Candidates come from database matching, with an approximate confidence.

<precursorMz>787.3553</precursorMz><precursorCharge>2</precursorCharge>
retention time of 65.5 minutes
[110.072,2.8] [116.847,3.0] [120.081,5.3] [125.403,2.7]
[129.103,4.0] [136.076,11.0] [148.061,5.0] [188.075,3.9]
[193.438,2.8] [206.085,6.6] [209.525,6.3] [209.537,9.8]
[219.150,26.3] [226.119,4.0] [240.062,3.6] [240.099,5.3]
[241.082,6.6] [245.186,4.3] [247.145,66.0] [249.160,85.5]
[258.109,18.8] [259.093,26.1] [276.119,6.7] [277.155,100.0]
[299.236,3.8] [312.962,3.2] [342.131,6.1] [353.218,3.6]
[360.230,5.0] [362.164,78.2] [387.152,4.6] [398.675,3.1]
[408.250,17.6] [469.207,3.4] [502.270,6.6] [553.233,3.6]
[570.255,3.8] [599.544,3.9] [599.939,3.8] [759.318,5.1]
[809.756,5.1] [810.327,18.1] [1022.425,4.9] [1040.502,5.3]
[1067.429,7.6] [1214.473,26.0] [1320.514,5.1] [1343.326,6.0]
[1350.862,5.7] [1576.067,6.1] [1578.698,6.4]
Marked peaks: 148.061 (y1), 276.119 (y2), 759.318 (y6), 1214.473 (y11), 247.145 (b2), 360.230 (b3), 1040.502 (b10), 258.109 (y2-H2O), 259.093 (y2-NH3), 387.152 (y3-H2O), 219.150 (a2), 342.131 (PDE internal), 120.081 (imm. F)
Rank 1: FVIPDEGGPQEEQE (prob. 90%)
Elemental formula: C68H100N16O27
Error: +1.1 ppm
Explained intensity: 31%
Bond coverage: 6 of 13
From protein: Microtubule-associated protein RP/EB family member 1 (MAPRE1, Q15691)
Protein positions: 253-266
Taxon: Homo sapiens

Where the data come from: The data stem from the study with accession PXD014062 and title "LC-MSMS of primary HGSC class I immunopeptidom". Taxonomy: Homo sapiens. Survey of the MHC class I immunopeptidome of primary high-grade serous ovarian cancer tumors to find tumor-specific antigens, including those from non-exonic and aberrantly expressed sequences. Each tumor was analysed separately, with some tumors injected twice; there are no treatment or control groups. Sample details: material: ovarian tumor tissue; clinical group: high-grade serous ovarian carcinoma; extract: MHC class I immunoprecipitated peptides (W6/32). The peptides were measured without protease digestion. The instrument used was Q Exactive HF.